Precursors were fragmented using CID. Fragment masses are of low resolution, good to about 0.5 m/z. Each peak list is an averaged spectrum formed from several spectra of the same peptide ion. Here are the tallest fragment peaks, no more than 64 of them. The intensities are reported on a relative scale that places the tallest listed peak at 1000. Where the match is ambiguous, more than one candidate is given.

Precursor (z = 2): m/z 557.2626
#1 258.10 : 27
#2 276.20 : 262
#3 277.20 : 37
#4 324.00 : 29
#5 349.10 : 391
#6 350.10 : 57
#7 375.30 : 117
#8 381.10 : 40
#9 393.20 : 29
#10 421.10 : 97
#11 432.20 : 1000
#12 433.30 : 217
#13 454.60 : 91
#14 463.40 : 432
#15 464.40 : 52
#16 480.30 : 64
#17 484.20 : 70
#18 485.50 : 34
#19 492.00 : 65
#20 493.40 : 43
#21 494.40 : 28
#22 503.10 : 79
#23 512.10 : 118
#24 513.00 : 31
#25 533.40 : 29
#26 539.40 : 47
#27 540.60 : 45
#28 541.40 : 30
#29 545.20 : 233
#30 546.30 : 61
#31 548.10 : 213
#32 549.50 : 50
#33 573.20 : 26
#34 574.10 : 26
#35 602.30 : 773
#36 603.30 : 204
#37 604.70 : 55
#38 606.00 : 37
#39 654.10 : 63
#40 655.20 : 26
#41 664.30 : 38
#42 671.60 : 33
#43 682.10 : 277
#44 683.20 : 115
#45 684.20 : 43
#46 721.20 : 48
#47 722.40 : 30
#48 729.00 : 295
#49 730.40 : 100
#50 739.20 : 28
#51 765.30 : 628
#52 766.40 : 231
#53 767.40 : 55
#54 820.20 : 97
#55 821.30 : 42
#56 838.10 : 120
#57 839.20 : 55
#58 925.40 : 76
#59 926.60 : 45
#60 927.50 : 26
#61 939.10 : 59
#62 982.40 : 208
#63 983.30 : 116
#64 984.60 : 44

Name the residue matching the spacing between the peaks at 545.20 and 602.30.
It works out to 57.10, which fits glycine (G) (residue mass 57.02).

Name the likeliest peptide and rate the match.
  MGC[+57.0215]YGIGVTR (99%)

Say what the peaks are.
276.20 is y2+ | 375.30 is y3+ | 432.20 is y4+ | 545.20 is y5+ | 602.30 is y6+ | 765.30 is y7+ | 925.40 is y8+ | 463.40 is y8++ | 982.40 is y9+ | 349.10 is b3+ | 512.10 is b4+ | 682.10 is b6+ | 739.20 is b7+ | 838.10 is b8+ | 258.10 is y2-H2O+ | 664.30 is b6-H2O+ | 721.20 is b7-H2O+ | 820.20 is b8-H2O+ | 484.20 is a4+ | 548.10 is precursor-H2O++ | 350.10 is b3+ isotope | 433.30 is y4+ isotope | 513.00 is b4+ isotope | 546.30 is y5+ isotope | 603.30 is y6+ isotope | 683.20 is b6+ isotope | 766.40 is y7+ isotope | 821.30 is b8-H2O+ isotope | 839.20 is b8+ isotope | 926.60 is y8+ isotope | 983.30 is y9+ isotope

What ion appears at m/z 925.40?
The peak at m/z 925.40 is the ion y8+, which here means the last 8 residues (CYGIGVTR), charge 1+.

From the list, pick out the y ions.
y2, y3, y4, y5, y6, y7, y8 and y9.